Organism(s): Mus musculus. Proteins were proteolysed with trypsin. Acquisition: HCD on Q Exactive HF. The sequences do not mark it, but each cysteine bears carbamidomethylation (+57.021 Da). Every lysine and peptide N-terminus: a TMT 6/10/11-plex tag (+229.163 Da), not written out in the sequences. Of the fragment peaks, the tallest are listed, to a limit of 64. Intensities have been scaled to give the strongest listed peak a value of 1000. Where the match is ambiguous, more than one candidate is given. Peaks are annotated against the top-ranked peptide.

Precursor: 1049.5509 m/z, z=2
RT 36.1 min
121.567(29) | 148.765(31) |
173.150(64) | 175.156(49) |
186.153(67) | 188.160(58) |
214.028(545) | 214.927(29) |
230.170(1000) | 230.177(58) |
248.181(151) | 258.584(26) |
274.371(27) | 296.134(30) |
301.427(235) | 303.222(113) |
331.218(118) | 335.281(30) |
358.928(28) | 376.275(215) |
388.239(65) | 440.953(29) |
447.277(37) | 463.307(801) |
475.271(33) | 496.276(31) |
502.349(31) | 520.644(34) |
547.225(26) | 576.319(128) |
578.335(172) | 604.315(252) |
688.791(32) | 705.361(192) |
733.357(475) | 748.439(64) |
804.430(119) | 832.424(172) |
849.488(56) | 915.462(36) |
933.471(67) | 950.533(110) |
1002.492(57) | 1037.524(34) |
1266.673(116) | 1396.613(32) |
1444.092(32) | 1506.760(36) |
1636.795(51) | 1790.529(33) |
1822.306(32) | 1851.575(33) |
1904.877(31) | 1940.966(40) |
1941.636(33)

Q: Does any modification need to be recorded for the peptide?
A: None to report.

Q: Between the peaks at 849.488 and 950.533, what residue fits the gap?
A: A difference of 101.045 is observed; it matches threonine (T), residue mass 101.048.

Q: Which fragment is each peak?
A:
230.170	intact tag
303.222	a1
331.218	b1
376.275	y1
388.239	b2
447.277	a3
463.307	y2
475.271	b3
576.319	a4
578.335	y3
604.315	b4
705.361	a5
733.357	b5
748.439	y5
804.430	a6
832.424	b6
849.488	y6
915.462	b7-H2O
933.471	b7
950.533	y7
1002.492	b8-H2O
1266.673	y10

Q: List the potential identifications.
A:
#1 TGSEEVTSQTTGIDSK	0.99